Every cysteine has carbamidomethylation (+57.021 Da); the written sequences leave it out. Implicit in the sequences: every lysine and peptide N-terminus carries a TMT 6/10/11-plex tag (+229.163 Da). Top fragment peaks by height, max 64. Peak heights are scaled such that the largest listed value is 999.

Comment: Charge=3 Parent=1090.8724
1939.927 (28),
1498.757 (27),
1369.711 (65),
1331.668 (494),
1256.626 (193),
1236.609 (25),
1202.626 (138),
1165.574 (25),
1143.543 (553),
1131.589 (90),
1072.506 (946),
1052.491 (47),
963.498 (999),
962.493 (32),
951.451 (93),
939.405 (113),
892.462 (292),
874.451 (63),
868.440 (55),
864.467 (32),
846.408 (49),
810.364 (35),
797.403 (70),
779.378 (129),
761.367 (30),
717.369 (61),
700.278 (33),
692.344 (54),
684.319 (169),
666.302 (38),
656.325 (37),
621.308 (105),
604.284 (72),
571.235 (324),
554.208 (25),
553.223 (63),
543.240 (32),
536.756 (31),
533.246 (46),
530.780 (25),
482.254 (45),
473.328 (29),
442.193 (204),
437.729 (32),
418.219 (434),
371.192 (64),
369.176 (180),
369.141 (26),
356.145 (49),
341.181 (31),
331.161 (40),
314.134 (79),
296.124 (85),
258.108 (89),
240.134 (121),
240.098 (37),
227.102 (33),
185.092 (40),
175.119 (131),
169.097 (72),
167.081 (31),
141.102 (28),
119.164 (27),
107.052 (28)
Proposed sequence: FEDASLAPAAEPSEQELLAPEEIADGWR
Certainty: 0.99
Runners-up: n/a
Elemental formula: C142[13C]4H221N34[15N]O50
Theoretical neutral mass: 3269.5931 Da
Precursor error: +0.7 ppm
Matched intensity: 87%
Bond coverage: 19 of 27
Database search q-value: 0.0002
Precursor neutral mass: 3269.595 Da
Order taken from the database: F1-D3, P8-A9, P12-Q15, P20-E21, G26-W27
Fragment assignments:
b7 963.498
y9 1072.506
y10 1143.543
b11 1331.668
y3 418.219
internal PSEQE 571.235
b6 892.462
internal PSEQ 442.193
y11 1256.626
internal PAAE 369.176
internal PSEQEL 684.319
b10 1202.626
y1 175.119
b5 779.378
internal APA 240.134
b3 621.308
b9 1131.589
internal EQ 258.108
internal EPS-H2O 296.124
internal EPS 314.134
internal AP 169.097
y5 604.284
y12 1369.711
internal QEL 371.192
b6-H2O 874.451
y6 717.369
b4 692.344
internal PEE 356.145
y7 846.408
y4 533.246
internal PS 185.092
internal EQ-H2O 240.098
internal EP 227.102
a6 864.467
y9++ 536.756
internal PS-H2O 167.081
b5-H2O 761.367
y17 1939.927
internal AP-CO 141.102
y13 1498.757

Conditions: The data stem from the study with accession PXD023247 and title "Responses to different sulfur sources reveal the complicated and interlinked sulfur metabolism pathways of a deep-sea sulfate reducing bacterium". In terms of species, the sample is from Oceanidesulfovibrio marinus. Recorded for this sample: run type: fraction series; strain: CS1; material: cells. Proteolytic enzyme: trypsin. Instrument: Q Exactive Plus (fragmentation by HCD).